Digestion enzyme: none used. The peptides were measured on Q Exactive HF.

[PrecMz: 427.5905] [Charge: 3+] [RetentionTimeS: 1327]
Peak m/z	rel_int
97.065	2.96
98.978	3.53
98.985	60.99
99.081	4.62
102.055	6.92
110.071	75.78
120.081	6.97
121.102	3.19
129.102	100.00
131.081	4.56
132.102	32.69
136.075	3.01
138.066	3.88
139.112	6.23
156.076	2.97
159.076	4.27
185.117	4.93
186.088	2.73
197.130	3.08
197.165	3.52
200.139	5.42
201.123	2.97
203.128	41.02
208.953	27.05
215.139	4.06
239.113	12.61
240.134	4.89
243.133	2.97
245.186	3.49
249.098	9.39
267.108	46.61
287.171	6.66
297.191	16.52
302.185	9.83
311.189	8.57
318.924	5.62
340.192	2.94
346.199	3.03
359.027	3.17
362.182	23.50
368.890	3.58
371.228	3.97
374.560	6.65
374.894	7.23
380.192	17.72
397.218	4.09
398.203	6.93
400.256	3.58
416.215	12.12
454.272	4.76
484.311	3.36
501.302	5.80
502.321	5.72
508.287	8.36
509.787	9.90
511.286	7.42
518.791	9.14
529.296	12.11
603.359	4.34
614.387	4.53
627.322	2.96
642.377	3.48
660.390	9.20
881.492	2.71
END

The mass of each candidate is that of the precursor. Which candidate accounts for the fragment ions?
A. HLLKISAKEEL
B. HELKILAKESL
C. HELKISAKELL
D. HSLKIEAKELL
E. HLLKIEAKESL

HELKISAKELL, labeled C. Number of matched b and y ions: 1 for A, 6 for B, 10 for C, 5 for D and 1 for E.

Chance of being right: 0.99
Fragment annotation:
- 102.055: Imm-E
- 110.071: Imm-H
- 131.081: int SA-CO
- 132.102: y1
- 159.076: int SA
- 200.139: int AK
- 201.123: int IS
- 215.139: int EL-CO
- 239.113: a2
- 243.133: int EL
- 245.186: y2
- 249.098: b2-H2O
- 267.108: b2
- 287.171: int SAK
- 302.185: b5-H2O 2+
- 311.189: b5 2+
- 362.182: b3-H2O
- 371.228: int ELK
- 380.192: b3
- 400.256: int KISA
- 416.215: int SAKE
- 454.272: b8 2+
- 484.311: y4-H2O
- 502.321: y4
- 508.287: b4
- 509.787: b9-H2O 2+
- 518.791: b9 2+
- 603.359: b5-H2O
- 642.377: y6-H2O
- 660.390: y6